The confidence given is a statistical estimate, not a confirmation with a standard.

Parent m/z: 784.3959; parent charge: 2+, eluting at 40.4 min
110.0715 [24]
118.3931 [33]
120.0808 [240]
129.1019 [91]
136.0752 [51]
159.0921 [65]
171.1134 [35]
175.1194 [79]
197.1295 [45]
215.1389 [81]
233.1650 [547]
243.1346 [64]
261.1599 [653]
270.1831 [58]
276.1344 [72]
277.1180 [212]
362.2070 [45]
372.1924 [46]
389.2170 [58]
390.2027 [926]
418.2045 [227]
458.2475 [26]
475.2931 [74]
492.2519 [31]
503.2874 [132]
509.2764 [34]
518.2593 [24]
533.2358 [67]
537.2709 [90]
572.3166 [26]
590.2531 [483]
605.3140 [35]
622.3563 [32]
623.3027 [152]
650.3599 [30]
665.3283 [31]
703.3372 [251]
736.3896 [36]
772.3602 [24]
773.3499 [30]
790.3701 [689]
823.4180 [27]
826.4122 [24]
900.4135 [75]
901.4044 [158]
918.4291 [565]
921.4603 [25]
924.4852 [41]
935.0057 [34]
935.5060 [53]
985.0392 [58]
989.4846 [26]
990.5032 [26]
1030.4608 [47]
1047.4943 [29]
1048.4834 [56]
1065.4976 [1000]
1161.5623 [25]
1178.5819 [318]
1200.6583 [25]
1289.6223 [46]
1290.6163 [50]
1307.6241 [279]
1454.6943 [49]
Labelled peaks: y1+ 175.12; y3+ 418.20; y4+ 533.24; y5+ 590.25; y6+ 703.34; y7+ 790.37; y8+ 918.43; y9+ 1065.50; y10+ 1178.58; y11+ 1307.62; y12+ 1454.69; b2+ 261.16; b3+ 390.20; b4+ 503.29; b5+ 650.36; y7-H2O+ 772.36; y7-NH3+ 773.35; y8-H2O+ 900.41; y8-NH3+ 901.40; y9-H2O+ 1047.49; y10-NH3+ 1161.56; y11-H2O+ 1289.62; b3-H2O+ 372.19; a2+ 233.17; a3+ 362.21; a4+ 475.29; a5+ 622.36; int(IG) 171.11; int(EI-CO) 215.14; int(EI) 243.13; int(FQ) 276.13; int(FE) 277.12; int(IFQ) 389.22; int(EIFQ) 518.26; int(FEIF) 537.27; immonium F 120.08; y11-H2O+ iso1 1290.62
Proposed peptide: IFEIFQSIGDNER, 99%
Chemical formula: C70H106N18O23
Precursor error: +6.0 ppm
Share of listed intensity explained: 87%
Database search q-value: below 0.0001
Protein match: histidine kinase (Celly_1239, F0RGN8)
Residues: 606-618
Taxon: Cellulophaga lytica
Order not shown by the fragments: N11-E12

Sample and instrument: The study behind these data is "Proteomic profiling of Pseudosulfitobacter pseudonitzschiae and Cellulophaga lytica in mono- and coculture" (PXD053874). Organisms in this study: Cellulophaga lytica and Pseudosulfitobacter pseudonitzschiae. Experimental condition: material: cells from agar colonies; medium: RMAR agar (1.2% agar). The protease used was trypsin. How were the spectra acquired? On Orbitrap Exploris 480, using HCD.